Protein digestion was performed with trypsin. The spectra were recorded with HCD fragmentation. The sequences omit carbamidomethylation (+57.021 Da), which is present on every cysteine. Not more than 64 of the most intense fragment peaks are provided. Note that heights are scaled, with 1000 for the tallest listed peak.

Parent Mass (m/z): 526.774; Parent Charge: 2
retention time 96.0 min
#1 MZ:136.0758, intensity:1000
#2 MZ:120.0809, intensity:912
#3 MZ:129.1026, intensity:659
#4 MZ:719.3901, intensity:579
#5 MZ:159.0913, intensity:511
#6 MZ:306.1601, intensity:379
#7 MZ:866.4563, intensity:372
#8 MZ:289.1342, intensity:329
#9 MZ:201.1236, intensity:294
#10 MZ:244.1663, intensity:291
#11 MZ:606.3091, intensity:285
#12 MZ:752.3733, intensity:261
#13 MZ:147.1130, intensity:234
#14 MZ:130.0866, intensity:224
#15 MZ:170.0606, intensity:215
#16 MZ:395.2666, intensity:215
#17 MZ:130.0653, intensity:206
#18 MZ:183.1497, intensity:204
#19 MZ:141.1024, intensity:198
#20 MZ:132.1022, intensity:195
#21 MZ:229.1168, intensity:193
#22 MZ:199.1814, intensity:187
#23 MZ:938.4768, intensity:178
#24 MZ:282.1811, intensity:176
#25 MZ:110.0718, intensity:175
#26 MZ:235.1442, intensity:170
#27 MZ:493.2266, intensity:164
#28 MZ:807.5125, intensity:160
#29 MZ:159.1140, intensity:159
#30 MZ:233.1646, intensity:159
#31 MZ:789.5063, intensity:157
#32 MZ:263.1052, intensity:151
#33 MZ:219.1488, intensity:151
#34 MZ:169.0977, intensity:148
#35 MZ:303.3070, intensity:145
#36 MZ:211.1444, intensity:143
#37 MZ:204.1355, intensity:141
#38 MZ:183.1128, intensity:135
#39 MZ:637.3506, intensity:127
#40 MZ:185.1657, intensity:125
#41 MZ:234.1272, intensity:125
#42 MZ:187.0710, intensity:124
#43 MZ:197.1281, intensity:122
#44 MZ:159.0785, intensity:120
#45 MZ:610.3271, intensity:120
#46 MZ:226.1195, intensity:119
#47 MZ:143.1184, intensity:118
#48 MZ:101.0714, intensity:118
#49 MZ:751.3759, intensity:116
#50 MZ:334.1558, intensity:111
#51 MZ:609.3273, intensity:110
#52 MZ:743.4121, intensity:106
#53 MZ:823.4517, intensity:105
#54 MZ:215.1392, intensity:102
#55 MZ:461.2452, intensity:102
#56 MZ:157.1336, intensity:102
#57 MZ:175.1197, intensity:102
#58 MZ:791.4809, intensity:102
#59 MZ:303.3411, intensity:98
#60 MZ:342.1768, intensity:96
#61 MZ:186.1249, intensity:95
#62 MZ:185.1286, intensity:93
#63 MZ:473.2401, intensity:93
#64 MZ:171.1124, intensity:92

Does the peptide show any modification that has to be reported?
None to report.

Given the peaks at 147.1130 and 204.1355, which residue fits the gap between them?
Delta = 57.0225; match: glycine (G) (residue mass 57.0215).

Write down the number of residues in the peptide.
It has 9 residues.

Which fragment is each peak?
120.0809 [Imm-F] | 129.1026 [y1-H2O] | 130.0866 [y1-NH3] | 147.1130 [y1] | 159.0913 [Imm-W] | 186.1249 [y2-H2O] | 204.1355 [y2] | 306.1601 [a2] | 334.1558 [b2] | 493.2266 [y5] | 606.3091 [y6] | 719.3901 [y7] | 866.4563 [y8]

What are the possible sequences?
WFILSSDGK (0.99)

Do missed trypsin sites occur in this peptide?
It has none.

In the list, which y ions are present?
y1, y2, y5, y6, y7 and y8.